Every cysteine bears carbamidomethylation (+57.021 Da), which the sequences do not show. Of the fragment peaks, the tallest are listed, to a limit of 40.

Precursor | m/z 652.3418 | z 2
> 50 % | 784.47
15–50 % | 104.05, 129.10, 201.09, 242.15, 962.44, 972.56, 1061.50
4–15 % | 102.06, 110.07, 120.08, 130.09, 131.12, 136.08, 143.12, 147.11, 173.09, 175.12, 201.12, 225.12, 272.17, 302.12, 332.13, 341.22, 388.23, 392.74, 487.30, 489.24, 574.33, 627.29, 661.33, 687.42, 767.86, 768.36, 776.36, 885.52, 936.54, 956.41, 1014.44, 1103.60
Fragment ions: 175.12: y1+ +R | 388.23: y3+ +K(+27.99)G | 487.30: y4+ +V | 574.33: y5+ +S | 687.42: y6+ +L | 784.47: y7+ +P | 392.74: y7++ | 885.52: y8+ +T | 972.56: y9+ +S | 1103.60: y10+ +M | 201.09: b2+ +AE | 332.13: b3+ +M | 173.09: a2+ | 102.06: immonium E | 104.05: immonium M
Candidate sequences: {"AEMSTPLSVK(+27.99)GR": 0.90}
PTMs: formylation on K10
Formula: C54H94N16O19S
Calculated monoisotopic mass: 1302.6602 Da
Mass error: +6.8 ppm
Intensity explained: 54%
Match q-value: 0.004
Taxon: Homo sapiens
Neutral mass: 1302.669 Da

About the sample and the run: The sample is from Homo sapiens. Experimental condition: strain: HEK293T; material: cells; genotype: overexpression of Flag-tagged human RIPK1; treatment: anti-Flag pull-down of Flag-RIPK1; extract: anti-Flag immunoprecipitate, in-gel tryptic digest. Cleaved with trypsin. Spectra from Orbitrap Fusion, fragmentation method HCD.